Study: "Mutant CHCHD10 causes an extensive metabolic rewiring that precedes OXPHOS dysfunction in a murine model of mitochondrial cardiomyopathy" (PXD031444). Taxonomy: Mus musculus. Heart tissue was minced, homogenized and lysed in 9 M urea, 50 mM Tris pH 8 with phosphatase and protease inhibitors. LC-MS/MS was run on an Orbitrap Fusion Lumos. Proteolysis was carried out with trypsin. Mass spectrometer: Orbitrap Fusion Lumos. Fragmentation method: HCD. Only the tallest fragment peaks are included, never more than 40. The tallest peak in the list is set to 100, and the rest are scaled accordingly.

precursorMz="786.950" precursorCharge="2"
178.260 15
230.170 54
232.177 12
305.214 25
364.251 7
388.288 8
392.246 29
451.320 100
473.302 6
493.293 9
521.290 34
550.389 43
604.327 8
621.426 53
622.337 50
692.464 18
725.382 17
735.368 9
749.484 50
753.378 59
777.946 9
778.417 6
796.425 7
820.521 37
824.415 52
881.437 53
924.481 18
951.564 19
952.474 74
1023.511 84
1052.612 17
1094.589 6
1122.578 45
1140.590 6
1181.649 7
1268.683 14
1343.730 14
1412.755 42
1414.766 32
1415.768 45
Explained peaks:
ion	m/z
y1 +K[TMTpro]	451.320
y2 +V	550.389
y3 +A	621.426
y4 +A	692.464
y5 +G	749.484
y6 +A	820.521
y7 +M	951.564
y8 +T	1052.612
y9 +E	1181.649
b1 +[TMTpro]-S	392.246
b2 +E	521.290
b3 +T	622.337
b4 +M	753.378
b5 +A	824.415
b6 +G	881.437
b7 +A	952.474
b8 +A	1023.511
b9 +V	1122.578
b3-18	604.327
b4-18	735.368
a1	364.251
a2	493.293
a4	725.382
a5	796.425
a7	924.481
a9	1094.589
p-18^2	777.946
whole tag	305.214
Top hit: [TMTpro]-SETMAGAAVK[TMTpro]
Conf.: 0.99
Calculated mass: 1571.8838 Da
Share of listed intensity explained: 79%
Bonds covered: 9 of 9
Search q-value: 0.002
Taxon: Mus musculus